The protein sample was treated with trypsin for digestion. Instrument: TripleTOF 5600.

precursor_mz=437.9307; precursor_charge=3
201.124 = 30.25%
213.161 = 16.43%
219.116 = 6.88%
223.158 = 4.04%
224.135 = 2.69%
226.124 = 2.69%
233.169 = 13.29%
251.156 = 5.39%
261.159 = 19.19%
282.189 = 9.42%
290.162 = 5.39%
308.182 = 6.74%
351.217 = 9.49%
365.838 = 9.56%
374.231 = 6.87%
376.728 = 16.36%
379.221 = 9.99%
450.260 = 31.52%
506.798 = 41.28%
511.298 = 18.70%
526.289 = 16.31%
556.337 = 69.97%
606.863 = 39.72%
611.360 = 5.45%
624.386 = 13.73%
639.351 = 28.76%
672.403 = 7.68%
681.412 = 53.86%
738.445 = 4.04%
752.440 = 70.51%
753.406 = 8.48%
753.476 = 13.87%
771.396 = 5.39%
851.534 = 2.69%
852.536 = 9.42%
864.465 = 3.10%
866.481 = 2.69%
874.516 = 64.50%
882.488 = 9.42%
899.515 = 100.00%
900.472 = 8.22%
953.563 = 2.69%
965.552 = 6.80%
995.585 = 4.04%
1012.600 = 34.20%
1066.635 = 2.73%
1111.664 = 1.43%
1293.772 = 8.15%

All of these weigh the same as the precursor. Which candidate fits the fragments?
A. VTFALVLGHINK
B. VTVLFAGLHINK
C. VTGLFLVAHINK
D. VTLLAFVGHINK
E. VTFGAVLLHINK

Pick B, VTVLFAGLHINK. The b and y ion matches total 7 for A, 14 for B, 7 for C, 6 for D and 7 for E.

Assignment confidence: 0.99
Annotation:
b2+	201.124
int VL	213.161
int FA	219.116
y2+	261.159
y7++	376.728
y8++	450.260
y9++	506.798
y4+	511.298
y10++	556.337
y11++	606.863
y5+	624.386
y6+	681.412
y7+	752.440
y8-NH3+	882.488
y8+	899.515
y9-NH3+	995.585
y9+	1012.600
y10+	1111.664